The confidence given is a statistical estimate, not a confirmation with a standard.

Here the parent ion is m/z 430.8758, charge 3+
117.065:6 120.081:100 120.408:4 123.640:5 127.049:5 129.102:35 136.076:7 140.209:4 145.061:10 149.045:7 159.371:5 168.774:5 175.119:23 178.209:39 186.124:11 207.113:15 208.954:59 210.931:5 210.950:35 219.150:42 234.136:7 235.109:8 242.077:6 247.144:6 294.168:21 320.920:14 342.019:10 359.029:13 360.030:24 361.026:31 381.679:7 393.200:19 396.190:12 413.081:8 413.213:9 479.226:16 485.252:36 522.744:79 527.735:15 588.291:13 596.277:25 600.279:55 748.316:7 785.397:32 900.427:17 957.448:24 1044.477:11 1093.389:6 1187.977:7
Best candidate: VFSGDGKDFYR
Conf.: very strong
Elemental formula: C59H83N15O18
Calculated mass: 1289.6041 Da
Precursor mass error: +1.2 ppm
Measured neutral mass: 1289.606 Da
Peaks accounted for:
117.07 → int SG-CO
120.08 → F immonium
127.05 → int SG-H2O
136.08 → Y immonium
145.06 → int SG
175.12 → y1
186.12 → int GK
207.11 → int FS-CO
219.15 → a2
235.11 → int FS
247.14 → b2
393.20 → y6^2
479.23 → y8^2
485.25 → y3
522.74 → y9^2
596.28 → y10^2
600.28 → y4
785.40 → y6
900.43 → y7
957.45 → y8
1044.48 → y9

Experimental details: The origin of the sample is Macaca mulatta. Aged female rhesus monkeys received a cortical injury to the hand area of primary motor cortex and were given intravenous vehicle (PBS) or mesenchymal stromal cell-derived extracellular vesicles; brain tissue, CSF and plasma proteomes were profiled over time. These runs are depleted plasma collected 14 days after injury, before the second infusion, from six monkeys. Proteins were cut into peptides with trypsin. The fragmentation method was HCD, and the measurements were made on Orbitrap Fusion Lumos.